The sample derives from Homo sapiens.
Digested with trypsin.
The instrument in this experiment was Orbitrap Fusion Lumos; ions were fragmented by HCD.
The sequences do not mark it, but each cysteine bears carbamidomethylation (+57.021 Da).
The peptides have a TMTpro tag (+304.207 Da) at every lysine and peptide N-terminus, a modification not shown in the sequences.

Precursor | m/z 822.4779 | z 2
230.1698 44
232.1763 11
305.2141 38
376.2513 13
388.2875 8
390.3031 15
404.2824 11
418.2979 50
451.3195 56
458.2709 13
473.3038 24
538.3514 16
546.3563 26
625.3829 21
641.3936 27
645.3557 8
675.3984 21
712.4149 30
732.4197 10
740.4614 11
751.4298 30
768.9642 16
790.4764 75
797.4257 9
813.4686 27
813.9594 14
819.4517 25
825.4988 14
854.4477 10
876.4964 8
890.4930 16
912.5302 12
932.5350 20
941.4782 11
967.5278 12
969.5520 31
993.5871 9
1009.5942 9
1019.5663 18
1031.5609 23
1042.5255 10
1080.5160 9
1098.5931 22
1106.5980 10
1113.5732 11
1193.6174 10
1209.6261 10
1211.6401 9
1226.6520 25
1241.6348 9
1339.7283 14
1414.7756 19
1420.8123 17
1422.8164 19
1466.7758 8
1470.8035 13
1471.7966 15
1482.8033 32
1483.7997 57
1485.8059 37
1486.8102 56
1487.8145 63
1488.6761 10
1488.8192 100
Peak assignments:
mz,ion
451.3195,y1 +K
538.3514,y2 +S
625.3829,y3 +S
712.4149,y4 +S
825.4988,y5 +L
912.5302,y6 +S
969.5520,y7 +G
1098.5931,y8 +E
1226.6520,y9 +Q
418.2979,b1 +L
546.3563,b2 +Q
675.3984,b3 +E
732.4197,b4 +G
819.4517,b5 +S
932.5350,b6 +L
1019.5663,b7 +S
1106.5980,b8 +S
1209.6261,y9-NH3
390.3031,a1
813.4686,prec-H2O++
813.9594,prec-NH3++
305.2141,intact tag
Rank 1: LQEGSLSSSK, probability 99%
Formula: C58[13C]14H124N14[15N]4O24 | Bonds covered: 9 of 9 | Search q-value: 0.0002 | From protein: Nuclear receptor corepressor 2 (NCOR2, Q9Y618) | Species: Homo sapiens | Precursor neutral mass: 1642.941 Da